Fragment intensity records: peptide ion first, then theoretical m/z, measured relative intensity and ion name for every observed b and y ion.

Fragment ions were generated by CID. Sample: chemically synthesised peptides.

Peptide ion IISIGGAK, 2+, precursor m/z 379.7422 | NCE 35
147.11	1% [y1]
166.60	1% [y4 2+]
218.15	1% [y2]
223.14	1% [y5 2+]
227.18	38% [b2]
266.66	1% [y6 2+]
275.17	1% [y3]
314.21	2% [b3]
323.20	1% [y7 2+]
332.19	3% [y4]
427.29	1% [b4]
445.28	2% [y5]
484.31	1% [b5]
532.31	100% [y6]
541.33	1% [b6]
612.37	1% [b7]
645.39	10% [y7]

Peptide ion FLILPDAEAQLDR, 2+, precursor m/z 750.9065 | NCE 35
261.16	14% [b2]
290.15	1% [y2]
374.24	28% [b3]
403.23	1% [y3]
459.22	10% [y8 2+]
487.33	17% [b4]
507.75	12% [y9 2+]
531.29	2% [y4]
564.29	12% [y10 2+]
584.38	1% [b5]
602.33	3% [y5]
620.83	5% [y11 2+]
677.37	1% [y12 2+]
699.41	1% [b6]
731.37	3% [y6]
770.44	1% [b7]
802.41	3% [y7]
899.49	2% [b8]
917.43	3% [y8]
970.52	1% [b9]
1014.49	100% [y9]
1098.58	2% [b10]
1127.57	20% [y10]
1211.67	1% [b11]
1240.65	9% [y11]
1326.69	1% [b12]
1353.74	1% [y12]

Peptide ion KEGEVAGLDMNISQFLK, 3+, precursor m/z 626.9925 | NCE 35
258.14	1% [b2]
260.20	5% [y2]
268.17	1% [y4 2+]
311.68	1% [y5 2+]
315.17	1% [b3]
336.17	1% [b7 2+]
368.22	3% [y6 2+]
392.71	2% [b8 2+]
407.27	16% [y3]
425.25	4% [y7 2+]
444.21	5% [b4]
450.23	8% [b9 2+]
490.77	11% [y8 2+]
515.75	11% [b10 2+]
535.32	13% [y4]
543.28	9% [b5]
548.28	8% [y9 2+]
572.77	24% [b11 2+]
604.82	8% [y10 2+]
614.31	11% [b6]
622.36	27% [y5]
633.33	1% [y11 2+]
668.85	4% [y12 2+]
671.34	9% [b7]
672.83	8% [b13 2+]
718.38	3% [y13 2+]
735.44	20% [y6]
736.86	10% [b14 2+]
784.42	8% [b8]
810.39	24% [b15 2+]
811.42	3% [y15 2+]
849.48	21% [y7]
866.93	100% [b16 2+]
875.94	3% [y16 2+]
899.45	11% [b9]
980.52	5% [y8]
1030.49	4% [b10]
1095.55	4% [y9]
1144.53	5% [b11]
1208.63	1% [y10]
1344.65	1% [b13]

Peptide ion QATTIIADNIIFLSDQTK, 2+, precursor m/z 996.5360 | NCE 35
301.15	1% [b3]
376.22	4% [y3]
402.20	1% [b4]
491.25	15% [y4]
515.28	7% [b5]
578.28	50% [y5]
628.37	7% [b6]
647.34	1% [y11 2+]
691.36	34% [y6]
699.40	4% [b7]
739.40	1% [y13 2+]
795.94	1% [y14 2+]
814.43	6% [b8]
838.43	97% [y7]
846.46	3% [y15 2+]
896.99	1% [y16 2+]
928.47	4% [b9]
932.51	1% [y17 2+]
951.51	59% [y8]
1041.56	13% [b10]
1064.60	13% [y9]
1154.64	20% [b11]
1178.64	28% [y10]
1293.67	54% [y11]
1301.71	9% [b12]
1364.71	100% [y12]
1414.79	12% [b13]
1477.79	93% [y13]
1501.83	7% [b14]
1590.87	9% [y14]
1616.85	2% [b15]
1691.92	6% [y15]
1744.91	1% [b16]
1792.97	4% [y16]
1845.96	2% [b17]
1864.01	1% [y17]

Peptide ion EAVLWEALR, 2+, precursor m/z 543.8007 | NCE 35
175.12	6% [y1]
201.09	7% [b2]
288.20	13% [y2]
300.16	19% [b3]
337.68	1% [y5 2+]
359.24	27% [y3]
394.23	12% [y6 2+]
413.24	12% [b4]
443.76	11% [y7 2+]
479.28	1% [y8 2+]
488.28	100% [y4]
599.32	9% [b5]
674.36	99% [y5]
728.36	3% [b6]
787.45	40% [y6]
799.40	3% [b7]
886.51	9% [y7]
912.48	5% [b8]
957.55	1% [y8]

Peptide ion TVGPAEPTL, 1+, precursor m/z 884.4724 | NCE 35
258.14	1% [b3]
330.20	14% [y3]
355.20	10% [b4]
426.23	1% [b5]
459.24	3% [y4]
530.28	1% [y5]
555.28	41% [b6]
627.33	22% [y6]
652.33	2% [b7]
684.36	100% [y7]
753.38	9% [b8]
783.42	1% [y8]

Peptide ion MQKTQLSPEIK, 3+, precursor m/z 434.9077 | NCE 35
147.11	5% [y1]
194.60	1% [b3 2+]
195.12	1% [y3 2+]
243.65	10% [y4 2+]
245.13	1% [b4 2+]
260.11	70% [b2]
260.20	70% [y2]
287.17	5% [y5 2+]
309.16	2% [b5 2+]
343.71	4% [y6 2+]
365.70	7% [b6 2+]
388.20	2% [b3]
389.24	2% [y3]
407.74	4% [y7 2+]
409.22	10% [b7 2+]
457.74	1% [b8 2+]
458.26	2% [y8 2+]
486.29	35% [y4]
489.25	3% [b4]
522.26	100% [b9 2+]
522.31	100% [y9 2+]
573.32	23% [y5]
578.81	41% [b10 2+]
586.34	62% [y10 2+]
617.31	3% [b5]
686.41	12% [y6]
730.39	4% [b6]
814.47	2% [y7]
817.42	6% [b7]
914.48	1% [b8]
915.51	3% [y8]
1043.52	1% [b9]
1043.61	1% [y9]

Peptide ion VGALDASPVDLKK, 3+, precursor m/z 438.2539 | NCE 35
147.11	1% [y1]
157.10	9% [b2]
194.65	1% [y3 2+]
228.13	7% [b3]
252.16	1% [y4 2+]
275.21	1% [y2]
301.70	1% [y5 2+]
341.22	5% [b4]
350.22	16% [y6 2+]
388.29	2% [y3]
393.74	5% [y7 2+]
429.26	26% [y8 2+]
456.25	5% [b5]
486.77	25% [y9 2+]
503.32	4% [y4]
527.28	4% [b6]
543.31	30% [y10 2+]
578.83	79% [y11 2+]
602.39	2% [y5]
607.34	100% [y12 2+]
614.31	9% [b7]
699.44	10% [y6]
711.37	1% [b8]
786.47	2% [y7]
810.44	1% [b9]
857.51	1% [y8]
925.46	1% [b10]
972.54	1% [y9]
1038.55	1% [b11]
1085.62	1% [y10]

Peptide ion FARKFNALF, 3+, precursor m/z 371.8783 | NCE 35
166.09	15% [y1]
188.11	1% [b3 2+]
219.11	1% [b2]
252.16	1% [b4 2+]
279.17	1% [y2]
325.69	1% [b5 2+]
350.21	1% [y3]
375.21	1% [b3]
382.71	1% [b6 2+]
418.23	3% [b7 2+]
448.26	1% [y7 2+]
474.77	100% [b8 2+]
483.78	1% [y8 2+]
503.31	1% [b4]
611.32	1% [y5]
650.38	1% [b5]
739.41	1% [y6]
764.42	1% [b6]
835.46	1% [b7]

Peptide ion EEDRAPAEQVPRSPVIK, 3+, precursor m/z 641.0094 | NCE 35
259.09	1% [b2]
260.20	5% [y2]
265.61	1% [b4 2+]
272.18	1% [y5 2+]
301.13	1% [b5 2+]
349.66	1% [b6 2+]
350.23	1% [y6 2+]
359.27	1% [y3]
398.76	4% [y7 2+]
448.29	1% [y8 2+]
449.70	1% [b8 2+]
456.32	1% [y4]
512.32	16% [y9 2+]
513.73	5% [b9 2+]
530.22	2% [b4]
543.35	2% [y5]
563.26	1% [b10 2+]
576.84	1% [y10 2+]
601.26	2% [b5]
660.89	8% [y12 2+]
689.84	3% [b12 2+]
696.40	6% [y13 2+]
698.31	1% [b6]
699.45	1% [y6]
733.36	4% [b13 2+]
769.35	3% [b7]
774.45	3% [y14 2+]
781.88	1% [b14 2+]
796.50	20% [y7]
831.42	96% [b15 2+]
831.97	96% [y15 2+]
887.96	100% [b16 2+]
895.57	3% [y8]
898.39	13% [b8]
1023.63	1% [y9]
1026.45	5% [b9]
1125.52	2% [b10]
1152.67	1% [y10]
1222.57	1% [b11]
1223.71	1% [y11]

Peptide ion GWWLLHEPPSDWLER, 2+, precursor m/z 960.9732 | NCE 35
304.16	1% [y2]
417.25	1% [y3]
430.19	7% [b3]
451.72	1% [y7 2+]
461.73	1% [b7 2+]
500.25	1% [y8 2+]
510.26	1% [b8 2+]
543.27	6% [b4]
602.30	1% [b10 2+]
603.32	15% [y4]
633.30	2% [y10 2+]
656.36	5% [b5]
659.81	1% [b11 2+]
689.84	2% [y11 2+]
718.35	1% [y5]
746.38	3% [y12 2+]
793.41	16% [b6]
805.38	2% [y6]
809.40	1% [b13 2+]
839.42	7% [y13 2+]
873.92	1% [b14 2+]
902.44	4% [y7]
922.46	66% [b7]
999.49	100% [y8]
1019.51	1% [b8]
1116.56	1% [b9]
1128.53	23% [y9]
1203.59	1% [b10]
1265.59	33% [y10]
1318.62	10% [b11]
1378.68	9% [y11]
1491.76	1% [y12]
1504.70	1% [b12]
1617.78	1% [b13]
1677.84	1% [y13]
1746.83	3% [b14]